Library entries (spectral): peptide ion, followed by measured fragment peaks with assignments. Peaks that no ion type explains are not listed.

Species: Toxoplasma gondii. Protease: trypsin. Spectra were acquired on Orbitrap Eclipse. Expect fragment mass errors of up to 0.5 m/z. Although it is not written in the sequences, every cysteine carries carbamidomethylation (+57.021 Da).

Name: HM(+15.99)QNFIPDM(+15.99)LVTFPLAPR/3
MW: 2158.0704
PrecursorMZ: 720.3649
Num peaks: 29
110.11 8 imm H
120.05 18 imm F
175.08 9 y1
272.21 12 y2
277.40 18 y5++
285.14 10 b2
343.22 12 y3
350.84 8 y6++
456.36 12 y4
527.19 13 b4
553.45 58 y5
554.40 14 y5 M+1
638.31 8 y11++
657.31 7 b5-NH3
674.31 43 b5
675.30 9 b5 M+1
687.19 24 y12++
700.54 34 y6
759.50 18 a6
770.39 8 b6-NH3
787.49 100 b6
788.45 36 b6 M+1
801.49 99 y7
802.52 46 y7 M+1
900.64 35 y8
901.69 17 y8 M+1
1013.72 16 y9
1146.65 9 b9
1147.65 7 b9 M+1
Estimated confidence: near certain

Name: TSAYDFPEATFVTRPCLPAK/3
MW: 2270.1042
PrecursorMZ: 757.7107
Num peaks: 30
120.12 4 imm F
136.12 11 imm Y
161.08 9 a2
171.10 17 b2-H2O
189.16 8 b2
242.16 22 b3-H2O
260.14 8 b3
315.24 14 y3
428.36 2 y4
520.30 4 b5-H2O
538.28 4 b5
645.51 4 y11++
681.15 8 y12++
745.67 6 y13++
794.25 100 y14++ or b14++
841.58 3 y7
867.81 38 y15++
925.31 34 y16++
942.66 7 y8
943.65 5 y8 M+1
1006.91 20 y17++
1041.87 11 y9 or y18++
1188.81 6 y10
1189.81 5 y10 M+1
1272.81 4 y11-NH3
1273.77 3 y11-NH3 M+1
1289.81 6 y11
1290.85 5 y11 M+1
1360.88 5 y12
1361.98 4 y12 M+1
Estimated confidence: near certain

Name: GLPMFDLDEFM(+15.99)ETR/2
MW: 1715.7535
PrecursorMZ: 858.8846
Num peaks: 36
120.11 7 imm F
143.12 11 a2
153.10 16 b2-H2O
171.10 3 b2
175.13 6 y1
268.17 11 b3
276.18 9 y2
399.28 3 b4
405.26 4 y3
518.35 5 a5
546.34 4 b5
552.31 6 y4
643.38 2 b6-H2O
659.90 5 y10++
699.43 13 y5
700.46 3 y5 M+1
725.57 3 y11++
746.47 3 a7
774.13 100 y12++
810.45 3 y6-H2O
828.45 17 y6
829.44 7 y6 M+1
925.49 3 y7-H2O
943.52 32 y7
944.56 10 y7 M+1
1056.62 22 y8
1057.57 10 y8 M+1
1171.59 33 y9
1172.64 14 y9 M+1
1300.68 3 y10-H2O
1318.66 51 y10
1319.71 26 y10 M+1
1449.77 12 y11
1450.82 9 y11 M+1
1546.89 7 y12
1547.88 4 y12 M+1
Estimated confidence: near certain

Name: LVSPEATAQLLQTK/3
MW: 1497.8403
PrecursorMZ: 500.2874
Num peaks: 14
129.04 34 y1-H2O
147.05 35 y1
185.09 100 a2
213.16 52 b2
248.18 21 y2
376.23 20 y3
487.24 27 y9++
489.30 79 y4
490.41 24 y4 M+1
597.30 17 b6
602.39 54 y5
626.63 23 b12++
730.50 18 y6
801.52 26 y7
Estimated confidence: near certain

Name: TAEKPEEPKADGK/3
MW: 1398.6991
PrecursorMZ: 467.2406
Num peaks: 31
129.10 100 y1-H2O
145.13 69 a2
147.15 7 y1
173.09 37 b2
186.13 7 y2-H2O
204.10 51 y2
308.30 34 y6++
319.24 5 y3
363.79 9 y7-H2O++
390.24 19 y4
391.32 4 y4 M+1
412.33 17 b4-H2O
461.33 10 precursor-H2O+++
476.92 11 y9-H2O++
485.92 67 y9++
518.33 13 y5
549.97 30 y10++
598.69 9 b11++
614.56 13 y11++
615.41 36 y6
616.42 9 y6 M+1
627.31 4 b12++
650.07 12 y12++
744.45 8 y7
767.42 21 b7-H2O
768.45 8 b7-H2O M+1
785.46 11 b7
786.41 5 b7 M+1
873.47 7 y8
970.58 46 y9
971.57 21 y9 M+1
Estimated confidence: near certain